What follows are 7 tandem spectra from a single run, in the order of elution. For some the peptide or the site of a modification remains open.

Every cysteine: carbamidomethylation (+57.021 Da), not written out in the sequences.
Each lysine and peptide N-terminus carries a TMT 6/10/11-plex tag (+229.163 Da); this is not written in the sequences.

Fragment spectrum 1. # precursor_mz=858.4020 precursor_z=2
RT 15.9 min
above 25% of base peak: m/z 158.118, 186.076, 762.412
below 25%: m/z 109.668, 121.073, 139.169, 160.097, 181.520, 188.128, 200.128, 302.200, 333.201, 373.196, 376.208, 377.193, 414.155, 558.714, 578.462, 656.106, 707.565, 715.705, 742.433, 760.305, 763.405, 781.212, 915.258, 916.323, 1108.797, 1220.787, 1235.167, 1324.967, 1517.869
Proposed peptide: unidentified
Precursor neutral mass: 1714.789 Da

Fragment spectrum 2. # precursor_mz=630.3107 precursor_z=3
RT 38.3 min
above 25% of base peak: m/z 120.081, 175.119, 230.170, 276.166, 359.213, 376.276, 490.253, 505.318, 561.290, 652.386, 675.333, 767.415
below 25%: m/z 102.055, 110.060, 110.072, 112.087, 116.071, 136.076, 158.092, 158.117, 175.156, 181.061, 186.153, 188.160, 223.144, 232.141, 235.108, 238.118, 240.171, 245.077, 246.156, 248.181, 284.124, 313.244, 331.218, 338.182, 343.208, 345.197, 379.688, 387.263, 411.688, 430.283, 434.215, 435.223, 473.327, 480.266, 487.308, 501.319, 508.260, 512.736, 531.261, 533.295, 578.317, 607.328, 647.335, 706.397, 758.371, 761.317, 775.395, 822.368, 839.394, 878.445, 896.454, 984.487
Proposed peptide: unidentified
Precursor neutral mass: 1887.910 Da

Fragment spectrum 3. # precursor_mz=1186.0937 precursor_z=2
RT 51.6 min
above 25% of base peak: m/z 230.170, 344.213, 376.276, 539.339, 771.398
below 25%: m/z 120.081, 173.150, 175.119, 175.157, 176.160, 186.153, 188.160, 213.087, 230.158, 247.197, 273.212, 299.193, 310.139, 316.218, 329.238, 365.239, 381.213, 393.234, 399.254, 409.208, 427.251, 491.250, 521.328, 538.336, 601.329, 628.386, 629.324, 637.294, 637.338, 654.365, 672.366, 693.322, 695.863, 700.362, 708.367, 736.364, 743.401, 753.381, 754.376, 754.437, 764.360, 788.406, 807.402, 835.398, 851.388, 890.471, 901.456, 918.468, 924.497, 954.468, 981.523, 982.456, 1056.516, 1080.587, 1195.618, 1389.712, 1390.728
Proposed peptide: not identified
Precursor neutral mass: 2370.173 Da

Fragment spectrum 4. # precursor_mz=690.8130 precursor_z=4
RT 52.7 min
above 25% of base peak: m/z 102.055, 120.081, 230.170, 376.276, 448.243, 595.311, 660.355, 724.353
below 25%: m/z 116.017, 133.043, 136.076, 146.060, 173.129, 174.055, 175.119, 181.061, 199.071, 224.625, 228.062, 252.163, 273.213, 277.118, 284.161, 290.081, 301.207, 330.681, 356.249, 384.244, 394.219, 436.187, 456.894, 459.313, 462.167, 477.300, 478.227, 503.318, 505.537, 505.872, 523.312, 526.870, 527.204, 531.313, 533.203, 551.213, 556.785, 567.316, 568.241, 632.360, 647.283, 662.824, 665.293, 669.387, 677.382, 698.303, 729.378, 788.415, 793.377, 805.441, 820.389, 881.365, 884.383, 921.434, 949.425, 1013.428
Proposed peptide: not identified
Precursor neutral mass: 2759.223 Da

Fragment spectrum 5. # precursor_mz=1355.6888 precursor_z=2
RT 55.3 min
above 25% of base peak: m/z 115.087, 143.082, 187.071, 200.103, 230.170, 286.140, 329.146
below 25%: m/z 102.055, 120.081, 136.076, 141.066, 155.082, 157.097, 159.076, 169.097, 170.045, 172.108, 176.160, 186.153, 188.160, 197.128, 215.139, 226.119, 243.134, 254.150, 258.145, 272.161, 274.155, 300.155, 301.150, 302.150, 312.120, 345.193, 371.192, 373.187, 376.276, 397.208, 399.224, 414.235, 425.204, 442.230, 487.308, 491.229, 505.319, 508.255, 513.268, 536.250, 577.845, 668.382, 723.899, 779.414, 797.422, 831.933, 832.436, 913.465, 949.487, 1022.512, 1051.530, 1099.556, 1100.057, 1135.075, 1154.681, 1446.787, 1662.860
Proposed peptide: not identified
Precursor neutral mass: 2709.363 Da

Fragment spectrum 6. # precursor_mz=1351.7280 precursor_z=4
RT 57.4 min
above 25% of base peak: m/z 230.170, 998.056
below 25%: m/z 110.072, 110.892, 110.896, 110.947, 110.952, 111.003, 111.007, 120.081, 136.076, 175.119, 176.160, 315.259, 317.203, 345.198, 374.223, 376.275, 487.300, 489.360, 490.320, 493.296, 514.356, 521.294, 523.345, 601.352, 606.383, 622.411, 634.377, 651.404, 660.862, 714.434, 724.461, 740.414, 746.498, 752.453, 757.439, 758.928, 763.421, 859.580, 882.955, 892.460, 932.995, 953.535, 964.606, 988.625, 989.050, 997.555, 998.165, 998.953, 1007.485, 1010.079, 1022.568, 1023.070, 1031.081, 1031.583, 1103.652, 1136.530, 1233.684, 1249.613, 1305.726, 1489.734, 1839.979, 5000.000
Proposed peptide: not identified
Precursor neutral mass: 5402.883 Da

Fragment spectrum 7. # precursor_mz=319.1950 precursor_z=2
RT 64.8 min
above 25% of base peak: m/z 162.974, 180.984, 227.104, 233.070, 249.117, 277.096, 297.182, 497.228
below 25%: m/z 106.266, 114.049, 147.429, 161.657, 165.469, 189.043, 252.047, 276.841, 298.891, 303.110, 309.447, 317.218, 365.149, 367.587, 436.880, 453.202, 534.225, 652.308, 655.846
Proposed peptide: not identified
Precursor neutral mass: 636.375 Da

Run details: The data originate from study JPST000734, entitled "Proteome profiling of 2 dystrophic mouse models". Species sampled: Mus musculus. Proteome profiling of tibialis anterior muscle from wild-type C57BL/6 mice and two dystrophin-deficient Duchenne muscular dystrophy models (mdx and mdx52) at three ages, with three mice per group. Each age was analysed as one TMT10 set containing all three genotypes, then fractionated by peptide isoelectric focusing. Conditions of this sample: strain: C57BL/6 background; material: tibialis anterior muscle; health: mixed: healthy and Duchenne muscular dystrophy models; time: 16 weeks of age; multiplexed genotypes: wild type, mdx, mdx52 (3 mice each); fraction: IEF fraction 20. The digest was prepared with trypsin. For these measurements the instrument was Q Exactive and fragmentation was done by HCD.